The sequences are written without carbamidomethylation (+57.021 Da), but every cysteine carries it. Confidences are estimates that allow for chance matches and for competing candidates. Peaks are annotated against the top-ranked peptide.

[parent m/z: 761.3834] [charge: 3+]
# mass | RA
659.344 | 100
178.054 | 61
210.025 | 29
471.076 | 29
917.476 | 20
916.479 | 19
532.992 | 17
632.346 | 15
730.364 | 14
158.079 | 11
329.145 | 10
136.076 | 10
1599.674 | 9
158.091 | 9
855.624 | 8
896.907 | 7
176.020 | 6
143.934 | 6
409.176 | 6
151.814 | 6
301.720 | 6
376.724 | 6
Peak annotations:
  136.076 Imm-Y
  158.091 b3 2+
  659.344 y7
  730.364 b7
  916.479 y10
  917.476 y10 13C
Sequence: RTGAACLPFYSAAGSIPSGVSGR
Confidence in the match: 60%
Observed mass: 2281.128 Da

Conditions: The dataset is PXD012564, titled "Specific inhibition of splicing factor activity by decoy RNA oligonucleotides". This sample is of Homo sapiens origin. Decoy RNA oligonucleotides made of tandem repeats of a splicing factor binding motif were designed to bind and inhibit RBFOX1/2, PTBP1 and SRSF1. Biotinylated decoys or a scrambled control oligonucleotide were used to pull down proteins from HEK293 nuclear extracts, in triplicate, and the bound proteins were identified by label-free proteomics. The sample: strain: HEK293; material: nuclear extract; extract: biotinylated RNA oligonucleotide pull-down. The protease here was trypsin. Analysis was carried out on Q Exactive. Charge deconvolution was applied to those fragments whose charge was readable.